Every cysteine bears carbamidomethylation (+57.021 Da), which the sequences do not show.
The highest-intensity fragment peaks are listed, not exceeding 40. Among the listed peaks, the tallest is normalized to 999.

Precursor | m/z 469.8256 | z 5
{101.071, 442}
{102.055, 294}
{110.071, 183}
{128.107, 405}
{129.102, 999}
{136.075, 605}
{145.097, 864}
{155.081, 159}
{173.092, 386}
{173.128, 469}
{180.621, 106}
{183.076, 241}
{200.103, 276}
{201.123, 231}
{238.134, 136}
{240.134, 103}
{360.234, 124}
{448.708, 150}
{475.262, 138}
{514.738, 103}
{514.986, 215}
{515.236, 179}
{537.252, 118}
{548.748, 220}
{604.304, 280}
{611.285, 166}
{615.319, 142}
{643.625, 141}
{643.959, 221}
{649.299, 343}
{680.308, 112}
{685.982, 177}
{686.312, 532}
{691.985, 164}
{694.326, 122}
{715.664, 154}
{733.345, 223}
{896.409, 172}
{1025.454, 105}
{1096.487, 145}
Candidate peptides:
1. VTAQNSDKNYKAEYEEDRGK (confident, 99%)
Mods: none
Chemical formula: C98H153N29O38
Theoretical neutral mass: 2344.0931 Da
Error: -0.6 ppm
Intensity explained: 56%
Cleavages seen: 12 of 19
Labelled peaks: {"101.071": "imm. Q", "102.055": "imm. E", "129.102": "y1-H2O", "136.075": "imm. Y", "173.128": "a2", "180.621": "y3^2", "201.123": "b2", "238.134": "y4^2", "360.234": "y3", "448.708": "y7^2", "475.262": "y4", "548.748": "y9^2", "604.304": "y5", "611.285": "y15^3", "649.299": "y16^3", "691.985": "y17^3", "694.326": "y11^2", "715.664": "y18^3", "733.345": "y6", "896.409": "y7", "1025.454": "y8", "1096.487": "y9"}

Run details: Species sampled: Homo sapiens. Sample details: method: strong cation exchange fractionation; extract: strong cation exchange peptide fraction; fraction: SCX fraction 5. Protease for the digest: trypsin. Peptide fragmentation: HCD.